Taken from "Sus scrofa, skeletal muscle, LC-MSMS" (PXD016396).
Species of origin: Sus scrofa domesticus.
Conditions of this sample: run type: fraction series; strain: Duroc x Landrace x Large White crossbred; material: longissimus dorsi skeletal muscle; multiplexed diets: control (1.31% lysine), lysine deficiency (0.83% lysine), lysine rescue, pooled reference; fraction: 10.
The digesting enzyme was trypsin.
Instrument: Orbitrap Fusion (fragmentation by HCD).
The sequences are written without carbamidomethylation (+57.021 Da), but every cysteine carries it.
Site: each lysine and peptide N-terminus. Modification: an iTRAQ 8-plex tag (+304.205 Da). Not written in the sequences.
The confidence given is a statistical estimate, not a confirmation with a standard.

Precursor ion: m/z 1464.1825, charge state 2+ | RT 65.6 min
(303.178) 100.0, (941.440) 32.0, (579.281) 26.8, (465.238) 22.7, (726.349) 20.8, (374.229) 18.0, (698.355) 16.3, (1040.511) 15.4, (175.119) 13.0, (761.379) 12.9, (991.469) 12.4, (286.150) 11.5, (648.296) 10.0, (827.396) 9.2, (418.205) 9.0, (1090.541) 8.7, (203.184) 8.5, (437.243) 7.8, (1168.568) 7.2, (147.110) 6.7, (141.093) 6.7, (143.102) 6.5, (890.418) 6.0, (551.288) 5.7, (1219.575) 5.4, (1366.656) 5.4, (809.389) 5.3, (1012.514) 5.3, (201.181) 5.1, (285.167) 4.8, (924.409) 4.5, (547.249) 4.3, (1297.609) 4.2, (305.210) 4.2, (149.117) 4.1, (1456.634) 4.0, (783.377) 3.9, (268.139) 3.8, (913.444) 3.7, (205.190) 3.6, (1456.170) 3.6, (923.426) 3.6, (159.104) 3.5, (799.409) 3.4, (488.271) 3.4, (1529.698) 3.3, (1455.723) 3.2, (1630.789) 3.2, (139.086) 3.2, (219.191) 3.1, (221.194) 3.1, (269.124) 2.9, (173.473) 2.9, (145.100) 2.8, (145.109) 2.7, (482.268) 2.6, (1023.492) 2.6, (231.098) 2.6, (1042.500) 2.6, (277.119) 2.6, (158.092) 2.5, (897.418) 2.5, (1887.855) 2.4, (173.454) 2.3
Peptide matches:
* CNFTNVQETYFEVTELTEDQR (very strong)
Modifications: only the fixed ones | Monoisotopic mass: 2926.3598 Da | Intensity explained: 78% | Residues the ladder does not order: none
Peaks accounted for:
(303.178) 100.0 = y2, (941.440) 32.0 = b5, (579.281) 26.8 = b2, (465.238) 22.7 = b1, (726.349) 20.8 = b3, (374.229) 18.0 = unassigned, (698.355) 16.3 = a3, (1040.511) 15.4 = b6, (175.119) 13.0 = y1, (761.379) 12.9 = y6, (991.469) 12.4 = y8, (286.150) 11.5 = y2-NH3, (648.296) 10.0 = y5, (827.396) 9.2 = b4, (418.205) 9.0 = y3, (1090.541) 8.7 = y9, (203.184) 8.5 = unassigned, (437.243) 7.8 = a1, (1168.568) 7.2 = b7, (147.110) 6.7 = unassigned, (141.093) 6.7 = unassigned, (143.102) 6.5 = unassigned, (890.418) 6.0 = y7, (551.288) 5.7 = a2, (1219.575) 5.4 = y10, (1366.656) 5.4 = y11, (809.389) 5.3 = b4-H2O, (1012.514) 5.3 = a6, (201.181) 5.1 = unassigned, (285.167) 4.8 = y2-H2O, (924.409) 4.5 = b5-NH3, (547.249) 4.3 = y4, (1297.609) 4.2 = b8, (305.210) 4.2 = intact tag, (149.117) 4.1 = unassigned, (1456.634) 4.0 = unassigned, (783.377) 3.9 = unassigned, (268.139) 3.8 = unassigned, (913.444) 3.7 = a5, (205.190) 3.6 = unassigned, (1456.170) 3.6 = unassigned, (923.426) 3.6 = b5-H2O, (159.104) 3.5 = unassigned, (799.409) 3.4 = a4, (488.271) 3.4 = unassigned, (1529.698) 3.3 = y12, (1455.723) 3.2 = unassigned, (1630.789) 3.2 = y13, (139.086) 3.2 = unassigned, (219.191) 3.1 = unassigned, (221.194) 3.1 = unassigned, (269.124) 2.9 = unassigned, (173.473) 2.9 = unassigned, (145.100) 2.8 = unassigned, (145.109) 2.7 = unassigned, (482.268) 2.6 = unassigned, (1023.492) 2.6 = b6-NH3, (231.098) 2.6 = int(ET), (1042.500) 2.6 = unassigned, (277.119) 2.6 = int(FE), (158.092) 2.5 = y1-NH3, (897.418) 2.5 = unassigned, (1887.855) 2.4 = y15, (173.454) 2.3 = unassigned